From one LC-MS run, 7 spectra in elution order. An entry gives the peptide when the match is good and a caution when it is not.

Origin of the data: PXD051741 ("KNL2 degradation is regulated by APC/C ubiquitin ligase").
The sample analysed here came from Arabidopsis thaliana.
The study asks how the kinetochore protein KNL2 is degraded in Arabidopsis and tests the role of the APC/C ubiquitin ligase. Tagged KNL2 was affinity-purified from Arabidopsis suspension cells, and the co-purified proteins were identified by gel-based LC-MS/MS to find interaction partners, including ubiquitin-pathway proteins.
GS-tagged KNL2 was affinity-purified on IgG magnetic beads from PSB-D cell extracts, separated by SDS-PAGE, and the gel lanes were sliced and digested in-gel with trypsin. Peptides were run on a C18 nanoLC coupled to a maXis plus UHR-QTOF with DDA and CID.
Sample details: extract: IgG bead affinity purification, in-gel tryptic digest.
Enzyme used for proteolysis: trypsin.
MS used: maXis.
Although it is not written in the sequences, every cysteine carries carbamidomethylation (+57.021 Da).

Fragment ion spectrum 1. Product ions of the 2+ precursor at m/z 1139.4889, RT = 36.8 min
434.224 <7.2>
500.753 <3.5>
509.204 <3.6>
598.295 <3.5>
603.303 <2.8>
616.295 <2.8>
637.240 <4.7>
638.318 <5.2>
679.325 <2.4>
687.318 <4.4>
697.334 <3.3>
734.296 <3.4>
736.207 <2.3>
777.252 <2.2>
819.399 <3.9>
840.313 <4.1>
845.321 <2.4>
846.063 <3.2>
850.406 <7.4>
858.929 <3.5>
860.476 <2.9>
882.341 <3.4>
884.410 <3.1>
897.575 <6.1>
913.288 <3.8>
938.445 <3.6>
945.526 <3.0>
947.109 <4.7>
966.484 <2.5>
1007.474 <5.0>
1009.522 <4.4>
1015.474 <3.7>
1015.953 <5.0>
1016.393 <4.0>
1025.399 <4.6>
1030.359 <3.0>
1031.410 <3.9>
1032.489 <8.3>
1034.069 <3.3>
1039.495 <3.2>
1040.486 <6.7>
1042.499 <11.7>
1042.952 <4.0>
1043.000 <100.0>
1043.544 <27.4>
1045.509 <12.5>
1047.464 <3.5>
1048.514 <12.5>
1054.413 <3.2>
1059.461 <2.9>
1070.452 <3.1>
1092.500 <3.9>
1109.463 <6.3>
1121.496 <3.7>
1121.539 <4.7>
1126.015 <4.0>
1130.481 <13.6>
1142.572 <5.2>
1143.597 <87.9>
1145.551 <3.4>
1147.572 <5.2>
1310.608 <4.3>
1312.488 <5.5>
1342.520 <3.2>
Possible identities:
#1 FSEGSESSASGGGGN(deam)GTGLGFTEGK (prob. 0.65)
Labelled peaks: 434.224 y4, 637.240 b6, 638.318 y6, 882.341 b9, 966.484 y10, 1121.496 y12-17, 1130.481 precursor-18(2+), 1312.488 b15

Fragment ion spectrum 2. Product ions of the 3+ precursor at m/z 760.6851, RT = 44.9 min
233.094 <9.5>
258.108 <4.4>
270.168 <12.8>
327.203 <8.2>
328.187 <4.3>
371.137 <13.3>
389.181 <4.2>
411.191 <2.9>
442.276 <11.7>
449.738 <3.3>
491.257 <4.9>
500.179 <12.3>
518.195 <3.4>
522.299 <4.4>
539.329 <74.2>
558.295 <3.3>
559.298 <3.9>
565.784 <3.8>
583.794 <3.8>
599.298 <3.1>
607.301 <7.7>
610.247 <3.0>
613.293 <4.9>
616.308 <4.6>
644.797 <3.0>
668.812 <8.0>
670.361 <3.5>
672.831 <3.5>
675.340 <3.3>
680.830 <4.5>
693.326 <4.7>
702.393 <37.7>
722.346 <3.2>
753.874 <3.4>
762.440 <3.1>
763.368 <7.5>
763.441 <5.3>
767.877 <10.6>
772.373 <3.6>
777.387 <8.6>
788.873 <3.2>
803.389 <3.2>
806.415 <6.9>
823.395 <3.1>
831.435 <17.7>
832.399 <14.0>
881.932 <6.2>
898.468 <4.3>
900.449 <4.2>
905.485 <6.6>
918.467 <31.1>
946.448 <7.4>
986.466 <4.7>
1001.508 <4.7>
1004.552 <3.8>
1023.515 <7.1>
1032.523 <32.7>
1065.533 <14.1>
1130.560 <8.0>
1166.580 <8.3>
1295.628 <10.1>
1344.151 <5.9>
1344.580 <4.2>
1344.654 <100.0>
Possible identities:
#1 EMQEVEGQTDEVVLDHLHAT (prob. 0.90)
Labelled peaks: 233.094 a2, 371.137 b3-18, 500.179 b4-18, 518.195 b4, 558.295 y10-18(2+), 675.340 y12(2+), 693.326 y6, 767.877 y14(2+), 806.415 y7, 823.395 y15-18(2+), 832.399 y15(2+), 881.932 y16(2+), 905.485 y8, 946.448 y17(2+), 1004.552 y9

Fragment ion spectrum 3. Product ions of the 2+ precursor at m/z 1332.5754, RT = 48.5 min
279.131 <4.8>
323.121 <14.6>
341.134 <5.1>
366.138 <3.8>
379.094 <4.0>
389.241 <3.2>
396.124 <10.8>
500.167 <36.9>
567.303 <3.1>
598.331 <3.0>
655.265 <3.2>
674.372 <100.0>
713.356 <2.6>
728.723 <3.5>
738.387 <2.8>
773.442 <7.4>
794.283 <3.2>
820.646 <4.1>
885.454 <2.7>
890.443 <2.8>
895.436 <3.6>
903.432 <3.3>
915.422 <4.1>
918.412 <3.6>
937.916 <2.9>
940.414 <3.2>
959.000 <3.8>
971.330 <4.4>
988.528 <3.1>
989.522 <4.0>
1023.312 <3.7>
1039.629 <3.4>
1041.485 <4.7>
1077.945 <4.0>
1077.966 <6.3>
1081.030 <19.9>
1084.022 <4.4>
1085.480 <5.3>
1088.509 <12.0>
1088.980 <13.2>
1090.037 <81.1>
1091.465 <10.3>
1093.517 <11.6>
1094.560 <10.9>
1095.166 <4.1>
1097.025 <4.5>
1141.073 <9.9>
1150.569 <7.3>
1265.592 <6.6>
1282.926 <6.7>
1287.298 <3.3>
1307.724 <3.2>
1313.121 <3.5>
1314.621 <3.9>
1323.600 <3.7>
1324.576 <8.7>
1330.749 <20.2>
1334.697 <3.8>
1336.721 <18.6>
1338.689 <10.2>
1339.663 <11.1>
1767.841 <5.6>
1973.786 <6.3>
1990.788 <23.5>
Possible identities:
#1 VCNSCFEGDSFGTDVN(deam)TVPSTIEK (prob. 0.55)
Labelled peaks: 389.241 y3, 674.372 y6, 773.442 y7, 989.522 y9, 1767.841 y17, 1973.786 b18-17, 1990.788 b18

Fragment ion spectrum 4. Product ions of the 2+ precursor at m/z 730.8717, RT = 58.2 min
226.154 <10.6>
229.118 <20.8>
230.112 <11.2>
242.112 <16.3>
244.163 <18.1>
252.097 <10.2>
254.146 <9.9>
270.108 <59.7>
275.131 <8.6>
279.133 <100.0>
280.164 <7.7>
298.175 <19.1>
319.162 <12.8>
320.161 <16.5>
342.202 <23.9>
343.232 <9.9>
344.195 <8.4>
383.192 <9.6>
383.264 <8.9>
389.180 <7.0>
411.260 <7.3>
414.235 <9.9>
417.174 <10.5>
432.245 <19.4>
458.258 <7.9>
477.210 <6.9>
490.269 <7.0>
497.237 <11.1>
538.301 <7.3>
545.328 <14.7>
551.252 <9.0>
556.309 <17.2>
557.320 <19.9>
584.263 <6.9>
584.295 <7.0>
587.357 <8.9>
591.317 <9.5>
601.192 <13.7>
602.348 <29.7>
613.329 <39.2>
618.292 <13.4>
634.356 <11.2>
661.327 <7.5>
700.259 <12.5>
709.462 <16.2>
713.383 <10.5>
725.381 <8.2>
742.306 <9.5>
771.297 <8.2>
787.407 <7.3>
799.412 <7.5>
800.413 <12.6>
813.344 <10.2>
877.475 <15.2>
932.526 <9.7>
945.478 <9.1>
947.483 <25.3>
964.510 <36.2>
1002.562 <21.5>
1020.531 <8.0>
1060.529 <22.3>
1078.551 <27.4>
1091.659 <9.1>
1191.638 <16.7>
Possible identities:
#1 (+26)-ENINSFQGLLDGK (prob. 0.90)
Labelled peaks: 242.112 a2, 252.097 b2-18, 270.108 b2, 319.162 y3, 342.202 LLD internal, 383.192 b3, 414.235 y4-18, 432.245 y4, 477.210 NSFQ internal, 497.237 b4, 545.328 y5, 584.263 b5, 602.348 y6, 713.383 y7-17, 877.475 y8, 947.483 y9-17, 964.510 y9, 1060.529 y10-18, 1078.551 y10, 1191.638 y11

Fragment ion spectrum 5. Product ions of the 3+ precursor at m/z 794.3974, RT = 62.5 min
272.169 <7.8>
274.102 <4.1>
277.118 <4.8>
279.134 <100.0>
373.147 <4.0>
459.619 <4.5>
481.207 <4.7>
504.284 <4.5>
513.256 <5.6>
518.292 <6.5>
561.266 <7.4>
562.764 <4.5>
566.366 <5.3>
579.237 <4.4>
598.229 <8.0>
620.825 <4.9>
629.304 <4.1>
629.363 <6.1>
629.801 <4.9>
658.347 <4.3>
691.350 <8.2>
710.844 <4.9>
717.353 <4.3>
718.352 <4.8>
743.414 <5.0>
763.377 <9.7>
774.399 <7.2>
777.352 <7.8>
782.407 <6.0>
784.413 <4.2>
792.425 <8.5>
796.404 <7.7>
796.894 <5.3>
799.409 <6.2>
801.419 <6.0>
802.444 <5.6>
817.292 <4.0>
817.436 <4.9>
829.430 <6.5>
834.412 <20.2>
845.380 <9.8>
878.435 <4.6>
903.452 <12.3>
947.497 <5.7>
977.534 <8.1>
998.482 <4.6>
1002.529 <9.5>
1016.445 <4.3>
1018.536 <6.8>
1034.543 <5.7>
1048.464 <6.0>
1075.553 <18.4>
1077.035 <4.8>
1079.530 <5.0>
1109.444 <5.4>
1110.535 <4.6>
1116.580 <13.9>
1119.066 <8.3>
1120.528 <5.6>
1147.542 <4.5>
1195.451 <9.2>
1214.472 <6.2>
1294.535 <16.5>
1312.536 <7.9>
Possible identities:
#1 FNQPVNVGYSTVGAIASEFQPR (prob. 0.90)
Labelled peaks: 272.169 y2, 373.147 b3-17, 763.377 y6, 799.409 b7, 834.412 y7, 947.497 y8, 1018.536 y9, 1075.553 y10

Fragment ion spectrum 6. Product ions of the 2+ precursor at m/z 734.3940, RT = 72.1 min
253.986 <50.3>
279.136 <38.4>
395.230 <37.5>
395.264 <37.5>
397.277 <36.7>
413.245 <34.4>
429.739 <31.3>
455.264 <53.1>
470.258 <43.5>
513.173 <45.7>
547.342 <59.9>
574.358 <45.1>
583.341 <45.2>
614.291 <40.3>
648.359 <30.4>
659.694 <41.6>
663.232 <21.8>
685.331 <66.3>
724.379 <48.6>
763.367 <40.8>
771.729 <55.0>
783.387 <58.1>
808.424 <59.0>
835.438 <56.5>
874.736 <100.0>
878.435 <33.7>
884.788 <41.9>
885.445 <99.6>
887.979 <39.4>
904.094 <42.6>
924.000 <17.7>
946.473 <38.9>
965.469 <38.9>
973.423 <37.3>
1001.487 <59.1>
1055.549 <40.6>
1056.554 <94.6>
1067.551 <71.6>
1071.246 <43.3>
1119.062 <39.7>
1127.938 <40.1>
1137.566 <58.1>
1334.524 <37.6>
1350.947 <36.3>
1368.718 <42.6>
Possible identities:
#1 (ac)-VGLTGLTVAEYFR (prob. 0.35)
Labelled peaks: 395.230 b4-18, 413.245 b4, 470.258 b5, 583.341 b6, 614.291 y4, 685.331 y5, 885.445 y7, 1055.549 y9

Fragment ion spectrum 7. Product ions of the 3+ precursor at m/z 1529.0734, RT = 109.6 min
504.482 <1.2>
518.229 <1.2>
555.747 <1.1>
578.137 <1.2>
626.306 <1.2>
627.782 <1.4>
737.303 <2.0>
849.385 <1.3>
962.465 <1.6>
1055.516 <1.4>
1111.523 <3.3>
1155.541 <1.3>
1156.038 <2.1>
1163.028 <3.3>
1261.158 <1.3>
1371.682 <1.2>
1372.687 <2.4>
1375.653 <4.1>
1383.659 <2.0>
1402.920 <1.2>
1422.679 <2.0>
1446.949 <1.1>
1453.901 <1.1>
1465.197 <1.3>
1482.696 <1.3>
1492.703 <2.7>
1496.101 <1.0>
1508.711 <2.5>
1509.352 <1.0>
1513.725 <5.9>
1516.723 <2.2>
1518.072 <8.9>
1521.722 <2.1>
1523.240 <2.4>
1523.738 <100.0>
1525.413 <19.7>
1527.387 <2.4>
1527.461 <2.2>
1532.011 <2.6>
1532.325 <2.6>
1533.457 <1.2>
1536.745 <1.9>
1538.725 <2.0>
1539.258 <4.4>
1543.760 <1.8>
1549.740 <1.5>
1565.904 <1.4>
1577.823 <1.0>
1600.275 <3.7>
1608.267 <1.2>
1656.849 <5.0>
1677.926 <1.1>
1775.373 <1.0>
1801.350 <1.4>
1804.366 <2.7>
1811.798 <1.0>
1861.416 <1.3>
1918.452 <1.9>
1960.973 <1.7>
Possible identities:
#1 (ac)-LDNLQQEIDFLTALYQAELSQM(ox)QTQISETNVILSMDNNR (prob. 0.40)
Labelled peaks: 518.229 y4, 626.306 b5, 849.385 y7, 962.465 y8, 1055.516 y18(2+), 1111.523 b9, 1163.028 y20(2+), 1371.682 b11, 1383.659 y24(2+), 1465.197 y25(2+), 1492.703 y13, 1521.722 y26(2+), 1543.760 b13, 1656.849 b14